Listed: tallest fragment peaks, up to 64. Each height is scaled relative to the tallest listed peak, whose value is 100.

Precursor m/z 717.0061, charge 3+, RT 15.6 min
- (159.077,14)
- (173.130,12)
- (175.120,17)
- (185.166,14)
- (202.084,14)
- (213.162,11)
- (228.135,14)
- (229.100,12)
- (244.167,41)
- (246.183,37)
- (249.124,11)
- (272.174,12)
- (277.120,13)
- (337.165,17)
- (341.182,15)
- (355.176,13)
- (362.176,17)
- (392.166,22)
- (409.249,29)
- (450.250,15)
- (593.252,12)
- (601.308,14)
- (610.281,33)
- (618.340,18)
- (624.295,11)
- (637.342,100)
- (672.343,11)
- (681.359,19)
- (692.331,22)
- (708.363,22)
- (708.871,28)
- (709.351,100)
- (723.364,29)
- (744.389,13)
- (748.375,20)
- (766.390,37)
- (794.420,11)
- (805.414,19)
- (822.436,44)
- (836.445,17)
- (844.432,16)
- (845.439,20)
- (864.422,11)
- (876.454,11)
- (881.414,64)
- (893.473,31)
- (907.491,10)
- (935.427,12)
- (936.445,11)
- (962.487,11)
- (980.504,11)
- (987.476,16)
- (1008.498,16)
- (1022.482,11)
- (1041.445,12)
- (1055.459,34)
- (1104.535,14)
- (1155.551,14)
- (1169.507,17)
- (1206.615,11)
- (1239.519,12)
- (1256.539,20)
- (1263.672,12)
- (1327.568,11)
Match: QAHLC[Carbamidomethyl]VLASNC[Propionamide]DEPMYVK
Estimated confidence: 90%
Modified residues: carbamidomethylation on C5 and propionamide on C11 | Cleavages seen: 13 of 17 | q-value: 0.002 | Protein's organism: Homo sapiens | Measured neutral mass: 2147.996 Da | Order taken from the database: Q1-H3, P14-M15, V17-K18
Interpreted peaks:
AS internal	159.077
VL-CO internal	185.166
SN internal	202.084
VL internal	213.162
y2	246.183
b3	337.165
b6^2+	355.176
PMY internal	392.166
y3	409.249
b4	450.250
b5-NH3	593.252
b5	610.281
y5	637.342
a6	681.359
b6-NH3	692.331
b6	709.351
y6-H2O	748.375
y6	766.390
b7-NH3	805.414
b7	822.436
b8-NH3	876.454
y7	881.414
b8	893.473
b9-H2O	962.487
b9	980.504
y8	1055.459
y9	1169.507
y10-NH3	1239.519
y10	1256.539
y11	1327.568

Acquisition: The material is from Homo sapiens. Conditions of this sample: strain: MDA-MB-231; material: cells; genotype: stable expression of Flag-UFL1; treatment: MG132; anti-Flag pull-down of Flag-UFL1; time: 6 h MG132; extract: anti-Flag immunoprecipitate, in-gel tryptic digest. Proteins were cut into peptides with trypsin. MS instrument: Q Exactive | fragmentation: HCD.